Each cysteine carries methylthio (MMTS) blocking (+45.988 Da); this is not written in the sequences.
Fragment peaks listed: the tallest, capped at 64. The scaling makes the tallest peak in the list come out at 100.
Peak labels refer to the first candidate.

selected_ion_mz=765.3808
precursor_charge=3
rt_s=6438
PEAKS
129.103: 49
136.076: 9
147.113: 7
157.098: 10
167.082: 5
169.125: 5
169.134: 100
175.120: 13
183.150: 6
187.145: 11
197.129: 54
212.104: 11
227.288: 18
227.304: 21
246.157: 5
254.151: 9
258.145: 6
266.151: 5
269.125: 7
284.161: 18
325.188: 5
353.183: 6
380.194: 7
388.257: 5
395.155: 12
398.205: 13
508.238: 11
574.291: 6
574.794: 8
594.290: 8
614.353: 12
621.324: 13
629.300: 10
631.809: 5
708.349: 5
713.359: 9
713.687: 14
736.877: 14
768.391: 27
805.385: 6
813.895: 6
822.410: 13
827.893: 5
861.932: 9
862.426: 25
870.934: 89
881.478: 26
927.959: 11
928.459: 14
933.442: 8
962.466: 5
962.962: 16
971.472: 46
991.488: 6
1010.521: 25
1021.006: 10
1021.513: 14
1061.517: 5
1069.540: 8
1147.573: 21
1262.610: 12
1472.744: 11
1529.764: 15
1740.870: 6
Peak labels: 175.120 (y1 +R), 246.157 (y2 +A), 395.155 (y3 +C), 508.238 (y4 +L), 621.324 (y5 +L), 768.391 (y6 +F), 881.478 (y7 +L), 1010.521 (y8 +E), 574.291 (y9^2 +H), 1262.610 (y10 +D), 631.809 (y10^2), 1472.744 (y12 +PL), 736.877 (y12^2), 1529.764 (y13 +G), 1740.870 (y15 +PN), 870.934 (y15^2), 927.959 (y16^2 +N), 971.472 (y17^2 +S), 1021.006 (y18^2 +V), 1069.540 (y19^2 +P), 713.359 (y19^3), 157.098 (b2 +GV), 254.151 (b3 +P), 822.410 (b9), 1147.573 (b12 +PLD), 813.895 (y14-17^2), 861.932 (y15-18^2), 862.426 (y15-17^2), 962.466 (y17-18^2), 962.962 (y17-17^2), 805.385 (b9-17), 129.103 (a2), 169.134 (int. VP-28), 197.129 (int. VP), 212.104 (int. NP), 266.151 (int. PVS-18), 269.125 (int. PNG), 284.161 (int. PVS), 380.194 (int. HEL), 398.205 (int. PVSN), 594.290 (int. PNGPLD), 574.794 (y9^2+i), 713.687 (y19^3+i), 928.459 (y16^2+i), 1021.513 (y18^2+i)
Peptide call: GVPVSNPNGPLDHELFLLCAR
ID confidence: 90%
Alternatives: n/a
Modified residues: only the fixed ones
Mass error: -6.2 ppm
Explained intensity: 84%
Bonds covered: 17 of 20
Observed mass: 2293.121 Da

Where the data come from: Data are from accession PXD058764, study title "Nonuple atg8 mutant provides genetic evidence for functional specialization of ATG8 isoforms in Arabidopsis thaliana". Sample origin: Arabidopsis thaliana. The digest was prepared with trypsin. The measurements used Orbitrap Exploris 480 as the mass spectrometer and HCD for fragmentation.